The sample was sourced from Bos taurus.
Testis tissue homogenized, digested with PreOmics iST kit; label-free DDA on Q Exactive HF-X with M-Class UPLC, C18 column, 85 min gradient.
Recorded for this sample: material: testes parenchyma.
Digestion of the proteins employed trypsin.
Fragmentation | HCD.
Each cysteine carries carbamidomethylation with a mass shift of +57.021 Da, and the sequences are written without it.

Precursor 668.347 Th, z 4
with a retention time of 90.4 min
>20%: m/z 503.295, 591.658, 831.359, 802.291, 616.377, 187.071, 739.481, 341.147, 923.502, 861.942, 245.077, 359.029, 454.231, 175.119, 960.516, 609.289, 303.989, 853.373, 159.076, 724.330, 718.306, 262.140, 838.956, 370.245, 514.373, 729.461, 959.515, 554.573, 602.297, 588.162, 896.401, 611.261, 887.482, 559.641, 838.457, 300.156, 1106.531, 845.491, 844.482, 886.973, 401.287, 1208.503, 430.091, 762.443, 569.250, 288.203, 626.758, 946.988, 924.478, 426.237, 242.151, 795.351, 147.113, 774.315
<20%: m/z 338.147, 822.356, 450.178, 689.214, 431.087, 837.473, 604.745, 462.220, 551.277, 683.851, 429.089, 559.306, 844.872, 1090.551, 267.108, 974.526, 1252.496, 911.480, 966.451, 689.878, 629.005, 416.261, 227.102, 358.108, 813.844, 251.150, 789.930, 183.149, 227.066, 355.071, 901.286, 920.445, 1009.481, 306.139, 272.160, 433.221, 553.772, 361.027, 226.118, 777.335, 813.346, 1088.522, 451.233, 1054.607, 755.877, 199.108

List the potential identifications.
EHALCLTGDGLAHLQAEDPQLLLR, 0.99

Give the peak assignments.
175.119 is y(1)+; 288.203 is y(2)+; 401.287 is y(3)+; 514.373 is y(4)+; 739.481 is y(6)+; 370.245 is y(6)++; 1054.607 is y(9)+; 837.473 is y(15)++; 923.502 is y(17)++; 267.108 is b(2)+; 338.147 is b(3)+; 451.233 is b(4)+; 226.118 is b(4)++; 611.261 is b(5)+; 306.139 is b(5)++; 724.330 is b(6)+; 966.451 is b(18)++; 433.221 is b(4)-H2O+
Further peaks fit a co-eluting peptide: EDMDDLLSQLR [z=2] - 245.077 is b(2)+; 416.261 is y(3)+; 503.295 is y(4)+; 616.377 is y(5)+; 729.461 is y(6)+; 959.515 is y(8)+; 1090.551 is y(9)+